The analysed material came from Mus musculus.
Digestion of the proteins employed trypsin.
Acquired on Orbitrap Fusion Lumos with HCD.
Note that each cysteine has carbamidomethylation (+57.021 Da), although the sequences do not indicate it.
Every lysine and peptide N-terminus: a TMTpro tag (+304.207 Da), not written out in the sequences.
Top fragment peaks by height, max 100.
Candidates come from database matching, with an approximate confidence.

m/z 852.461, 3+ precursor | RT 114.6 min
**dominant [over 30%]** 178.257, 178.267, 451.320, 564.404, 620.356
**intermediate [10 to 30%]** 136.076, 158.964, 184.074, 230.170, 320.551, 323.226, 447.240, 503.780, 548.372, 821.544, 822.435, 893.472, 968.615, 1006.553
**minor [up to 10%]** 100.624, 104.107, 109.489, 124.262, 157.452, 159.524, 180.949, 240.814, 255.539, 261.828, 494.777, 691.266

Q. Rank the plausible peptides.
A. TVDW[Oxidation]ALAEYM[Oxidation]AFGSLLK
Confidence: very likely

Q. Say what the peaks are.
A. 620.356 = b3; 451.320 = y1; 564.404 = y2; 893.472 = b5; 822.435 = b4; 821.544 = y5; 968.615 = y6; 1006.553 = b6; 136.076 = imm. Y